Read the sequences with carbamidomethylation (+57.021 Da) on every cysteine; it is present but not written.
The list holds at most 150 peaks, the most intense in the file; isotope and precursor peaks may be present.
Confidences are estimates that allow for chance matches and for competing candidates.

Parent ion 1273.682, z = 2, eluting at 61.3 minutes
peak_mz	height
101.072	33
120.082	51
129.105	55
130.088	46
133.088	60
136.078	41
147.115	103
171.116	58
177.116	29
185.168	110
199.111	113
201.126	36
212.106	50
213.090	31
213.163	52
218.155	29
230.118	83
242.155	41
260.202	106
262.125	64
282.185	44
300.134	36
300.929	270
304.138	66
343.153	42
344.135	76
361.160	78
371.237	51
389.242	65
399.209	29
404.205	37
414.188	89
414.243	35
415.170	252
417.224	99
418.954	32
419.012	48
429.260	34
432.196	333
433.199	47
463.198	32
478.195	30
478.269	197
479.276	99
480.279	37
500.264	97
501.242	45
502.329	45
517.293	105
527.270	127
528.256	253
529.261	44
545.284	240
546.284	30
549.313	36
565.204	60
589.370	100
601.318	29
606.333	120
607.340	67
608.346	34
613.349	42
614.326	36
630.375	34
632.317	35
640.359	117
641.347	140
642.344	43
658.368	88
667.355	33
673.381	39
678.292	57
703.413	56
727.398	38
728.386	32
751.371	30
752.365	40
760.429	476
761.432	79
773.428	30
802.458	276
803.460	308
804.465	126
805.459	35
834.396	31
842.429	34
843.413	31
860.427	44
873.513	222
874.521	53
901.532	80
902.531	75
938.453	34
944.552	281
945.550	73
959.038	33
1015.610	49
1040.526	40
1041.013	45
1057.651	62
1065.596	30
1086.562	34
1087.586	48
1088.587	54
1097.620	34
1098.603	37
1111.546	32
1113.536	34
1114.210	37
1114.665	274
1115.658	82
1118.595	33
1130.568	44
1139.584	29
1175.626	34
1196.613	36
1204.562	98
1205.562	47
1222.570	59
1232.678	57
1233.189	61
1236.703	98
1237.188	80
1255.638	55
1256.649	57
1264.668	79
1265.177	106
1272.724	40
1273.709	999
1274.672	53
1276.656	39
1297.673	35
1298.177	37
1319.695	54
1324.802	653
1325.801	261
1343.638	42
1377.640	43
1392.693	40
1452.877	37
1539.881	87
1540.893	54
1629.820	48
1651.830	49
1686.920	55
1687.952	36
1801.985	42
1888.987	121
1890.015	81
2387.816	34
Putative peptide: QTMAIISDM[Oxidation]SQPLGLAIGNSLEIK
Match confidence: 99%
PTMs: oxidation on M9; Elemental formula: C109H188N28O37S2; Monoisotopic mass: 2545.3132 Da; Matched intensity: 52%; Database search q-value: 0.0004; Protein match: Pyrimidine-nucleoside phosphorylase (RAK27_09365, A0AAW9JZE4); Location: 231-254; Protein's organism: Carnobacterium maltaromaticum; Stretches of unproven order: Q1-T2, P12-L13
Annotated peaks:
* 101.072 = a1+
* 129.105 = y1-H2O+
* 130.088 = y1-NH3+
* 147.115 = y1+
* 171.116 = internal LG
* 201.126 = internal IS
* 212.106 = b2-H2O+
* 213.090 = b2-NH3+
* 230.118 = b2+
* 242.155 = internal GLA
* 260.202 = y2+
* 304.138 = internal TMA
* 343.153 = b3-H2O+
* 344.135 = b3-NH3+
* 361.160 = b3+
* 371.237 = y3-H2O+
* 389.242 = y3+
* 414.188 = b4-H2O+
* 415.170 = b4-NH3+
* 417.224 = internal TMAI
* 429.260 = internal MAII
* 432.196 = b4+
* 433.199 = b4+ 13C
* 502.329 = y4+
* 527.270 = b5-H2O+
* 528.256 = b5-NH3+
* 529.261 = b5-NH3+ 13C
* 545.284 = b5+
* 546.284 = b5+ 13C
* 589.370 = y5+
* 630.375 = a6+
* 640.359 = b6-H2O+
* 641.347 = b6-NH3+
* 658.368 = b6+
* 703.413 = y6+
* 727.398 = b7-H2O+
* 728.386 = b7-NH3+
* 760.429 = y7+
* 761.432 = y7+ 13C
* 842.429 = b8-H2O+
* 843.413 = b8-NH3+
* 860.427 = b8+
* 873.513 = y8+
* 874.521 = y8+ 13C
* 944.552 = y9+
* 945.550 = y9+ 13C
* 1057.651 = y10+
* 1097.620 = y11-NH3+
* 1114.665 = y11+
* 1204.562 = b11-H2O+
* 1205.562 = b11-H2O+ 13C
* 1222.570 = b11+
* 1264.668 = prec-H2O++
* 1265.177 = prec-H2O++ 13C
* 1324.802 = y13+
* 1325.801 = y13+ 13C
* 1452.877 = y14+
* 1539.881 = y15+
* 1540.893 = y15+ 13C
* 1686.920 = y16+
* 1801.985 = y17+
* 1888.987 = y18+

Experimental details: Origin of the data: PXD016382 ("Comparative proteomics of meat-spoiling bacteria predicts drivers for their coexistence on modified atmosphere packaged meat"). Recorded for this sample: material: bacterial cells; medium: meat simulation medium; time: exponential growth phase. Enzyme: trypsin. Fragmentation was carried out by HCD, with Q Exactive HF-X as the instrument.